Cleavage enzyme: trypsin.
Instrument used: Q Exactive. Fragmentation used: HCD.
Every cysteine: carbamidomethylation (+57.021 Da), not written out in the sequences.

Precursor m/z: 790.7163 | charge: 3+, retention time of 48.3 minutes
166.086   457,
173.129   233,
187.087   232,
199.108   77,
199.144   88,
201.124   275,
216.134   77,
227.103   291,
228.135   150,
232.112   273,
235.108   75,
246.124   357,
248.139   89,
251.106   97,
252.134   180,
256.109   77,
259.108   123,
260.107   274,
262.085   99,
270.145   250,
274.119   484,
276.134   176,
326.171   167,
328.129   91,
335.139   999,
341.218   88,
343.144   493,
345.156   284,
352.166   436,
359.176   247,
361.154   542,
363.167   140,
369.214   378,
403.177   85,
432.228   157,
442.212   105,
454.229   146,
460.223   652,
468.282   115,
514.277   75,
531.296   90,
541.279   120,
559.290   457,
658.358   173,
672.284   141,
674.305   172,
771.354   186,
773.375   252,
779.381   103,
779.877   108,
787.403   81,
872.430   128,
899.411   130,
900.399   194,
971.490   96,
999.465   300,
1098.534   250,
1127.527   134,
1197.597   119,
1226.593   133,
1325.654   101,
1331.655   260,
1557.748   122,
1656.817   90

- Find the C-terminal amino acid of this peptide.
  Phenylalanine, written F.

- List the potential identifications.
  VTCVVVDISKDDPEVQFSWF [secure, 99%]

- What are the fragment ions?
  y1 (166.086), a2 (173.129), b2 (201.124), internal PEV (326.171), b3-H2O (343.144), internal QFS-H2O (345.156), y2 (352.166), internal CVV (359.176), b3 (361.154), internal QFS (363.167), a4 (432.228), b4-H2O (442.212), internal PEVQ (454.229), b4 (460.223), a5 (531.296), b5-H2O (541.279), b5 (559.290), b6 (658.358), b14++ (779.381), b14++ M+1 (779.877), y19-NH3++ (1127.527), b12 (1331.655), b14 (1557.748), b15 (1656.817)

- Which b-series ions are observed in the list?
  b2, b3, b4, b5, b6, b12, b14 and b15.